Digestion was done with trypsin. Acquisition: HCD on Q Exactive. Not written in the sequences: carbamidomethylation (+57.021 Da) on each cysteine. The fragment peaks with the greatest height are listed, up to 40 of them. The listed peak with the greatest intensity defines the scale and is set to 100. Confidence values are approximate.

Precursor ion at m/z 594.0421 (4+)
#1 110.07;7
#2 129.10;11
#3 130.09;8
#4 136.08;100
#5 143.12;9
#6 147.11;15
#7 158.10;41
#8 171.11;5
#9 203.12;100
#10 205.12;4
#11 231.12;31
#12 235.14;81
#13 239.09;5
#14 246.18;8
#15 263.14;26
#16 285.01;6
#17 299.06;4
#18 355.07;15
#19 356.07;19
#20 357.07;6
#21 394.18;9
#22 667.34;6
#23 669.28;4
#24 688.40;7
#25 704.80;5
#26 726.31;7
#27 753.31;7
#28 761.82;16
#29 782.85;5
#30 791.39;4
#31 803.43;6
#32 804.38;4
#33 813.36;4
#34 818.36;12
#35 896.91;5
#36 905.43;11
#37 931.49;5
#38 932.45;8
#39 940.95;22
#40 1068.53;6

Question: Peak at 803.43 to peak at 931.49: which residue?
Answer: The peaks are 128.06 apart, matching glutamine (Q) with residue mass 128.06.

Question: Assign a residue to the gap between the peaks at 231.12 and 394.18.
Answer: Peak-to-peak difference 163.06; matches tyrosine (Y), residue mass 163.06.

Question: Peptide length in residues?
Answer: Its length is 21 residues.

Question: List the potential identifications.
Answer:
#1 MVYVAGGNTFHQHQDTNNLVK	99%

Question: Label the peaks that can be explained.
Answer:
147.11: y1
246.18: y2
688.40: y6
803.43: y7
931.49: y8
1068.53: y9
667.34: y11^2
791.39: y13^2
905.43: y16^2
940.95: y17^2
231.12: b2
394.18: b3
129.10: y1-H2O
130.09: y1-NH3
896.91: y16-NH3^2
932.45: y17-NH3^2
203.12: a2
143.12: int. VA-CO
171.11: int. VA
235.14: int. VY-CO
263.14: int. VY
110.07: immonium H
136.08: immonium Y

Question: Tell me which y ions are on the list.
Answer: y1, y2, y6, y7, y8, y9, y11, y13, y16 and y17.